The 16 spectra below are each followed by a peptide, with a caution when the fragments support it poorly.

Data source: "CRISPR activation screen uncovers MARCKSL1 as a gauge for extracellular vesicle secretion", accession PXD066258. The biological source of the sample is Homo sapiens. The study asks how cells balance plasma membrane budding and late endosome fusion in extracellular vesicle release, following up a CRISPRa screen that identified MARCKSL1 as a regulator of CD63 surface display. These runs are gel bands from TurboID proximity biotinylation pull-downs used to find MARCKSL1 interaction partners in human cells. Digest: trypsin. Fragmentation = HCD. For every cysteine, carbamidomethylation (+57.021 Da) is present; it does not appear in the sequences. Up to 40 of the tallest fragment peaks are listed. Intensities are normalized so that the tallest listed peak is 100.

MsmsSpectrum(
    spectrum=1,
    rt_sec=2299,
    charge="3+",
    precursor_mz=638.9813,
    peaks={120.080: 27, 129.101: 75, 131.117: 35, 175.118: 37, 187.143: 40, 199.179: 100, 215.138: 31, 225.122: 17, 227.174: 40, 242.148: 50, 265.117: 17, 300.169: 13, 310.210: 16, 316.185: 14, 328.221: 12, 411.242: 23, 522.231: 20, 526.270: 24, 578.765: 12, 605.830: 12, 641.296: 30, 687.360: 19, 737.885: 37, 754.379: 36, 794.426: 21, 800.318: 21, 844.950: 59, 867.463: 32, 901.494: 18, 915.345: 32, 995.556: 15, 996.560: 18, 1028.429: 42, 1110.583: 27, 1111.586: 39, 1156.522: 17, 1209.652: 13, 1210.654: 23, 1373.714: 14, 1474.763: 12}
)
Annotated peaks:
  175.12 y(1) +R
  522.23 y(4) +SME
  800.32 y(6) +YD
  915.35 y(7) +D
  1028.43 y(8) +L
  1156.52 y(9) +K
  578.77 y(9)(2+)
  242.15 b(2) +LQ
  225.12 b(2)-NH3
  120.08 imm. F
ID: LQLWAFKLDYDSMER - firm, 99%

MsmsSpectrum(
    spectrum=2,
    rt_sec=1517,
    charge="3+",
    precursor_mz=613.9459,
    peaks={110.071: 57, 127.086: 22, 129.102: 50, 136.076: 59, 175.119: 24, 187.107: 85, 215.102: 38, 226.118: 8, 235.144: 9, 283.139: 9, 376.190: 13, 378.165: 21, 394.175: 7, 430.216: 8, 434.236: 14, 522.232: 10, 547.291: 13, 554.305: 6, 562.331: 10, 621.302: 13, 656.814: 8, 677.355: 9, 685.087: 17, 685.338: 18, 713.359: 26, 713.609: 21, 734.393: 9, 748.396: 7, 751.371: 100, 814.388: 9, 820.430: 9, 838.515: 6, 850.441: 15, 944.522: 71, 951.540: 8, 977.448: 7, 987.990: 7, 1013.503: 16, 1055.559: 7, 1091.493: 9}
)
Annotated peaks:
  175.12 y(1) +R
  554.31 y(4) +HLE
  814.39 y(6) +ME
  977.45 y(7) +Y
  1091.49 y(8) +N
  110.07 imm. H
  136.08 imm. Y
ID: HTEMIHNYMEHLER - good, 90%

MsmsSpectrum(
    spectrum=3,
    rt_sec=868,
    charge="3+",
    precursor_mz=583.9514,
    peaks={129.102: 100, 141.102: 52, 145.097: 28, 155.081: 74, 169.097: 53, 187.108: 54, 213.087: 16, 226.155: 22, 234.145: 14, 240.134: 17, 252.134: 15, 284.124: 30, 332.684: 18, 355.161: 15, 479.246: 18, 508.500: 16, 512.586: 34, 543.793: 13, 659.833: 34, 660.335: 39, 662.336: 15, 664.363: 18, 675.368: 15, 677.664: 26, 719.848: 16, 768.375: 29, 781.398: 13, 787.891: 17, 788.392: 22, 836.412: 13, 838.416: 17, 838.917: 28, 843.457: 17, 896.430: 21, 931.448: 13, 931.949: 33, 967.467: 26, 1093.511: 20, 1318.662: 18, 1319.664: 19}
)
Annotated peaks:
  234.15 y(2) +SK
  675.37 y(6)
  843.46 y(8) +PA
  662.34 y(12)(2+)
  719.85 y(13)(2+) +D
  768.38 y(14)(2+) +P
  512.59 y(14)(3+)
  129.10 y(1)-H2O
  187.11 a(2)
ID: DVPDSQQHPAPEKSSK - good, 90%

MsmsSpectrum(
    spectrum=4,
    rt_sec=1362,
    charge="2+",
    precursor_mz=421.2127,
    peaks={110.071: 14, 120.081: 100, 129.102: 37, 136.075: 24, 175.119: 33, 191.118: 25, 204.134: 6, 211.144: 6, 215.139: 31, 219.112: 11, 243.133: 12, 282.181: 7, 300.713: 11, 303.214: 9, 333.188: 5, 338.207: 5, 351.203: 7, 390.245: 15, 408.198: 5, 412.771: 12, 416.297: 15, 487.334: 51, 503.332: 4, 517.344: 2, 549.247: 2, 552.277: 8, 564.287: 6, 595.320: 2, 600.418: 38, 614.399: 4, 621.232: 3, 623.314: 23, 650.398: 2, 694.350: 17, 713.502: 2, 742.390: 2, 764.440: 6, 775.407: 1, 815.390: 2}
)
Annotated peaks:
  204.13 y(2) +GK
  351.20 y(3) +F
  552.28 y(5) +SN
  623.31 y(6) +A
  694.35 y(7) +A
  219.11 b(2) +FA
  129.10 y(1)-H2O
  191.12 a(2)
  120.08 imm. F
ID: FAASNFGK - firm, 99%

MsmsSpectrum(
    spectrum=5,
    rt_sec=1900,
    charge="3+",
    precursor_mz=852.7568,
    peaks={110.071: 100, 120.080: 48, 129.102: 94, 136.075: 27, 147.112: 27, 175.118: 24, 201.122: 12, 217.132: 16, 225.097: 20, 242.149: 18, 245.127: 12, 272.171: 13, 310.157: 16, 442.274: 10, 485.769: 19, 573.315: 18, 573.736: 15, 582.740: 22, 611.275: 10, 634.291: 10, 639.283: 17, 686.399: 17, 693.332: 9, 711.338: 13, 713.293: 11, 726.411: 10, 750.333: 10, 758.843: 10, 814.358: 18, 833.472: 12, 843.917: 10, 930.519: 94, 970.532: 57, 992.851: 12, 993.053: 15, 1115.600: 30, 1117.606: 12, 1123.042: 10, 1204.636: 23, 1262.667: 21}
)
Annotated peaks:
  147.11 y(1) +K
  726.41 y(6)
  970.53 y(8) +PF
  485.77 y(8)(2+)
  1117.61 y(9) +F
  1204.64 y(10) +S
  129.10 y(1)-H2O
  611.28 b(11)-H2O(2+)
  711.34 b(13)-H2O(2+)
  110.07 imm. H
  120.08 imm. F
ID: QSQHDKIDASELSFPFHESILK - tentative, 60% or anything else - tentative, 40%

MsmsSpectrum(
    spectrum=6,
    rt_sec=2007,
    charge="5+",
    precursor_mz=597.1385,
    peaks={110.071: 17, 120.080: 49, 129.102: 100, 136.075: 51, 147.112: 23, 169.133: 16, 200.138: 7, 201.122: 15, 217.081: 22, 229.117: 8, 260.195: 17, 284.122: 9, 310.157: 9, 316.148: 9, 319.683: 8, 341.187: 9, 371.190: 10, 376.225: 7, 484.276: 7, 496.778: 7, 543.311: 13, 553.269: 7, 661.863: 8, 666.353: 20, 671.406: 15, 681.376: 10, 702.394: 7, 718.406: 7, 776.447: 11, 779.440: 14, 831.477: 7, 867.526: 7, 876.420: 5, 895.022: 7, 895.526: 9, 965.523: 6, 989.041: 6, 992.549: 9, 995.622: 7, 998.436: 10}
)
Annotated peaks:
  147.11 y(1) +K
  260.20 y(2) +L
  543.31 y(5) +PAD
  671.41 y(6) +K
  867.53 y(8) +PV
  341.19 b(6)(2+)
  129.10 y(1)-H2O
  284.12 internal PAD
  316.15 internal VSE
  110.07 imm. H
  120.08 imm. F
  136.08 imm. Y
ID: KTLSHNLLVSEVYNQLKFPVKPADLK - tentative, 60% or anything else - tentative, 40%

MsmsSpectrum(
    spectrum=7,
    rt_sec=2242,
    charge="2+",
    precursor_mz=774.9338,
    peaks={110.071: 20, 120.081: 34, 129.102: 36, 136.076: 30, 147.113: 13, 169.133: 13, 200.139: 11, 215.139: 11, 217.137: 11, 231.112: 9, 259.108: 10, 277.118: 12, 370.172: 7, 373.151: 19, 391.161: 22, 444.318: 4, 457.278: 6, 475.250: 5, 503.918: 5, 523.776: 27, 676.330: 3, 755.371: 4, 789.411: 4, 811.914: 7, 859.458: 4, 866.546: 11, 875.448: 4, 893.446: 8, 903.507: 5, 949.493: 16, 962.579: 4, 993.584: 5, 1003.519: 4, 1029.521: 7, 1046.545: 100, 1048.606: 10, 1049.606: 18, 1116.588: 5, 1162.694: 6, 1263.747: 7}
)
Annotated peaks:
  147.11 y(1) +K
  444.32 y(4) +ALL
  1048.61 y(9)
  129.10 y(1)-H2O
  370.17 b(4)-H2O
  120.08 imm. F
ID: ASQTLSFQEIALLK - tentative, 60% or anything else - tentative, 40%

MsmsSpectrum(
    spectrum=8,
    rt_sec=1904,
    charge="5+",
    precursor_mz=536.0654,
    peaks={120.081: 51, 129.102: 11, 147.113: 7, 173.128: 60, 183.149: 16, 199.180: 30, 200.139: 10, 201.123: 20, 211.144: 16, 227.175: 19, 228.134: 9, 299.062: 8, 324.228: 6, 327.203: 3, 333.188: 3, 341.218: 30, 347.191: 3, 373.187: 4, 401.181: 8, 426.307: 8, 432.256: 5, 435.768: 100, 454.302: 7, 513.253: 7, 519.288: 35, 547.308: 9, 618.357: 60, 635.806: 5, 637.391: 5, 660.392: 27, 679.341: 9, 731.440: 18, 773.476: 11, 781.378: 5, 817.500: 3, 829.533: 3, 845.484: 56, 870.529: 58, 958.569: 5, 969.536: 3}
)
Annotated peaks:
  147.11 y(1) +K
  347.19 y(3) +AE
  679.34 y(12)(2+)
  200.14 b(2) +AK
  781.38 b(7)
  513.25 b(9)(2+) +PF
  129.10 y(1)-H2O
  120.08 imm. F
ID: AKNCGHIPFFFPTQGHDYVLAEK - good, 90%

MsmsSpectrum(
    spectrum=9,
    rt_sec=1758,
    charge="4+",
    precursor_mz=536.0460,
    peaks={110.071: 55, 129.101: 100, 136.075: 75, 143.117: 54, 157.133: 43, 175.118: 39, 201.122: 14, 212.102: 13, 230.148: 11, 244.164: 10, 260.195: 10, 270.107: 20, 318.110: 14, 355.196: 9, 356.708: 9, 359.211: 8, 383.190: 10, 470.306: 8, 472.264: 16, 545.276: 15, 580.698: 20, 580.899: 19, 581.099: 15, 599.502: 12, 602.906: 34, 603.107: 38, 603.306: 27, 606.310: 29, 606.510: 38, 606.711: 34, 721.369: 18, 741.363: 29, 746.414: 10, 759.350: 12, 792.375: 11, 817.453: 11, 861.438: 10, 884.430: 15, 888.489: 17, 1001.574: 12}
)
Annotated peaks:
  260.20 y(2) +LK
  817.45 y(6)
  888.49 y(7) +A
  1001.57 y(8) +L
  129.10 y(1)-H2O
  212.10 b(2)-H2O
  270.11 internal PGD
  383.19 internal PGDI
  110.07 imm. H
  136.08 imm. Y
ID: QTITKWPGDILAYKEHLK - tentative, 60% or anything else - tentative, 40%

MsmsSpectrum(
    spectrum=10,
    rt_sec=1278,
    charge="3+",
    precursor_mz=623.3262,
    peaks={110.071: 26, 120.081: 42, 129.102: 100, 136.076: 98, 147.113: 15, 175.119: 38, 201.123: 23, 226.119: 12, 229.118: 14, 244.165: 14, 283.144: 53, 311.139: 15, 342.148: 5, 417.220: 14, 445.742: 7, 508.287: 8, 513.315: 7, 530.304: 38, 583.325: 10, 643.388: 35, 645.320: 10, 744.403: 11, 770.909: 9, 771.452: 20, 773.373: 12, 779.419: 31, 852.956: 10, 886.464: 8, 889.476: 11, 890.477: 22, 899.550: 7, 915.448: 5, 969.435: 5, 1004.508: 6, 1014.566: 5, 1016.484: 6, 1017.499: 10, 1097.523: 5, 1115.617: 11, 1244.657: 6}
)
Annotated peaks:
  175.12 y(1) +R
  417.22 y(3) +QN
  530.30 y(4) +L
  643.39 y(5) +I
  771.45 y(6) +Q
  899.55 y(7) +K
  1014.57 y(8) +D
  1115.62 y(9) +T
  1244.66 y(10) +E
  779.42 y(13)(2+) +ANK
  852.96 y(14)(2+) +F
  311.14 b(2) +YF
  969.44 b(8)
  1097.52 b(9) +K
  770.91 y(13)-NH3(2+)
  283.14 a(2)
  120.08 imm. F
  136.08 imm. Y
ID: YFANKETDKQILQNR - firm, 99%

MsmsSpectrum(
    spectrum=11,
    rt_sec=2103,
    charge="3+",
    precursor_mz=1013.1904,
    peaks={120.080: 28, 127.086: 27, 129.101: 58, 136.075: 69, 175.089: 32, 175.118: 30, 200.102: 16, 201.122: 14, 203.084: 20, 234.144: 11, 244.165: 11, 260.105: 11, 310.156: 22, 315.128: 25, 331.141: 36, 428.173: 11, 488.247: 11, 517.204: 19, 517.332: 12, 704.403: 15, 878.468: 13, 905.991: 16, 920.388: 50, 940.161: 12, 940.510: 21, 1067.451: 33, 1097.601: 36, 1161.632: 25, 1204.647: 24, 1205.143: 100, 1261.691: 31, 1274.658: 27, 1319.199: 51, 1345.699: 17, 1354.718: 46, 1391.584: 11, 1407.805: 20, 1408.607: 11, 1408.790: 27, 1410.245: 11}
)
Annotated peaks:
  234.14 y(2) +SK
  517.33 y(5) +GIL
  1407.81 y(13)
  704.40 y(13)(2+)
  1204.65 y(23)(2+)
  203.08 b(2) +AM
  331.14 b(3) +Q
  517.20 b(5) +AD
  129.10 y(1)-H2O
  1345.70 y(26)-NH3(2+)
  175.09 a(2)
ID: AMQADISQAAQILSSDPSRTHQALGILSK - good, 90%

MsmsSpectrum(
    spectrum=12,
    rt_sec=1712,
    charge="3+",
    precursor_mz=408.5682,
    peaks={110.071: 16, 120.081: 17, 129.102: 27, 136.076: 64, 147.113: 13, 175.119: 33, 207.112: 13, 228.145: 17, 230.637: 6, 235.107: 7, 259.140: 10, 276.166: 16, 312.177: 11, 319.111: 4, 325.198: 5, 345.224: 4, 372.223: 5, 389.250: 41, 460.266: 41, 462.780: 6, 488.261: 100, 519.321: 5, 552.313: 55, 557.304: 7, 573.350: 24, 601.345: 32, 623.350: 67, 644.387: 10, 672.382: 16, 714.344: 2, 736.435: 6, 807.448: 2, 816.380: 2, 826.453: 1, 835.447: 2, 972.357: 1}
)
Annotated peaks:
  175.12 y(1) +R
  276.17 y(2) +T
  389.25 y(3) +L
  552.31 y(4) +Y
  623.35 y(5) +A
  312.18 y(5)(2+)
  736.44 y(6) +I
  228.15 b(2) +RA
  325.20 b(3) +P
  488.26 b(4) +Y
  601.35 b(5) +I
  672.38 b(6) +A
  835.45 b(7) +Y
  259.14 y(2)-NH3
  372.22 y(3)-NH3
  460.27 a(4)
  573.35 a(5)
  644.39 a(6)
  807.45 a(7)
  207.11 internal AY-CO
  235.11 internal AY
  136.08 imm. Y
ID: RAPYIAYLTR - firm, 99%

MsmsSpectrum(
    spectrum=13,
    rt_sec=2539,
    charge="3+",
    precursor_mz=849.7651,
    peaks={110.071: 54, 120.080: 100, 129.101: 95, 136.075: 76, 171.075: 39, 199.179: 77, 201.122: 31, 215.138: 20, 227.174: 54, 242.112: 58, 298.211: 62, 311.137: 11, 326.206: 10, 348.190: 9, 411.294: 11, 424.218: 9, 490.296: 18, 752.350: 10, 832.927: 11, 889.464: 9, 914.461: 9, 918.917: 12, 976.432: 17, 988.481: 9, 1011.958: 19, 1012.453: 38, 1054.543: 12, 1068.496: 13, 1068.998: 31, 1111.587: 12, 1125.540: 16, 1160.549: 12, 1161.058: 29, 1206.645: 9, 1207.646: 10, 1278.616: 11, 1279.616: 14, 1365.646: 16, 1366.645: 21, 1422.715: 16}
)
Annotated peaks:
  490.30 y(4)
  1206.65 y(10)
  1422.72 y(12) +SE
  832.93 y(14)(2+) +EL
  914.46 y(15)(2+) +Y
  129.10 y(1)-H2O
  171.08 b(2)-H2O
  242.11 b(3)-H2O
  348.19 internal SLF
  120.08 imm. F
  136.08 imm. Y
  1207.65 y(10)+i
ID: STAISLFYELSENDLNFIKQSK - tentative, 60% or anything else - tentative, 40%

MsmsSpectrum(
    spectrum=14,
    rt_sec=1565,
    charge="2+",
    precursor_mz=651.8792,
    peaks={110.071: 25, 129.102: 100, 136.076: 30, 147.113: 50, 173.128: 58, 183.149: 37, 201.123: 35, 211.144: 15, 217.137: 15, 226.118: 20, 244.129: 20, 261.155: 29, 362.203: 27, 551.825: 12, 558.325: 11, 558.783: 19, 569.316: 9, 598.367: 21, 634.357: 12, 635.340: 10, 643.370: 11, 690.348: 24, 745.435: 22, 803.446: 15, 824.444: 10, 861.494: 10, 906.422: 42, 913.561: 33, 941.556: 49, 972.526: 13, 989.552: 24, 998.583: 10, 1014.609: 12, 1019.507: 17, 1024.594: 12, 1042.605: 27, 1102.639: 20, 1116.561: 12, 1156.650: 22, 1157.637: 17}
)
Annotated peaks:
  147.11 y(1) +K
  261.16 y(2) +N
  362.20 y(3) +T
  558.33 y(5) +PV
  861.49 y(7) +RF
  989.55 y(8) +Q
  1102.64 y(9) +I
  551.83 y(9)(2+)
  201.12 b(2) +SL
  598.37 b(5) +IQR
  745.44 b(6) +F
  941.56 b(8) +PV
  1042.61 b(9) +T
  1156.65 b(10) +N
  129.10 y(1)-H2O
  244.13 y(2)-NH3
  972.53 y(8)-NH3
  1024.59 b(9)-H2O
  173.13 a(2)
  913.56 a(8)
  1014.61 a(9)
  643.37 prec-NH3(2+)
ID: SLIQRFPVTNK - firm, 99%

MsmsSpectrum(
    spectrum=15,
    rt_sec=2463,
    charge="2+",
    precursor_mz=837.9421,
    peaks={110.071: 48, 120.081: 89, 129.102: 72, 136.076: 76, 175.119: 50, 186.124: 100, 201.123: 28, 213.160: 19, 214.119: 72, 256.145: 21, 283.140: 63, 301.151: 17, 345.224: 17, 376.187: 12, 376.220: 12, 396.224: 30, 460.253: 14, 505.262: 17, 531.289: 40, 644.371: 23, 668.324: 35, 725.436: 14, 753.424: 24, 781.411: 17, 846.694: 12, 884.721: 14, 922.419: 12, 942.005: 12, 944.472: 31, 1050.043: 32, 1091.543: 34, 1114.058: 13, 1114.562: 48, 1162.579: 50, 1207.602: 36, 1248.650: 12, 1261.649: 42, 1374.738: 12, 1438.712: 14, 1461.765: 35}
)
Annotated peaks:
  376.22 y(3) +QTK
  505.26 y(4) +E
  668.32 y(5) +Y
  781.41 y(6) +I
  944.47 y(7) +Y
  1091.54 y(8) +F
  1162.58 y(9) +A
  1261.65 y(10) +V
  1374.74 y(11) +I
  1461.77 y(12) +S
  214.12 b(2) +NV
  301.15 b(3) +S
  129.10 y(1)-H2O
  283.14 b(3)-H2O
  396.22 b(4)-H2O
  186.12 a(2)
  201.12 internal SI
  213.16 internal IV
  120.08 imm. F
  136.08 imm. Y
ID: NVSIVAFYIYEQTK - firm, 99%

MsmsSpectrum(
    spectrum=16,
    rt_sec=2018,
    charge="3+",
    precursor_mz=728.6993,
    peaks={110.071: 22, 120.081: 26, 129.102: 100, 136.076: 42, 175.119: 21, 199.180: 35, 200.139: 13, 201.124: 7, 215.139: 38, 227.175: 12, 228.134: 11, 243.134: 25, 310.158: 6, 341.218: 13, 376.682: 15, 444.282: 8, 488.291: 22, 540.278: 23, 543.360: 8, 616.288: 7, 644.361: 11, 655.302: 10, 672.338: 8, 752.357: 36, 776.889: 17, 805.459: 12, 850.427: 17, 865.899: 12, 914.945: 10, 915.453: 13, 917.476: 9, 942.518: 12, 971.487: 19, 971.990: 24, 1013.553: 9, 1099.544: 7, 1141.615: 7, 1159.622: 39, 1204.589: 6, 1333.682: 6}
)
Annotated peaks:
  175.12 y(1) +R
  543.36 y(5)
  805.46 y(7) +FD
  942.52 y(8) +H
  1013.55 y(9) +A
  1141.62 y(10) +Q
  865.90 y(15)(2+)
  227.18 b(2) +II
  341.22 b(3) +N
  199.18 a(2)
  110.07 imm. H
  120.08 imm. F
ID: IINLCENADQAHFDLALAR - firm, 99%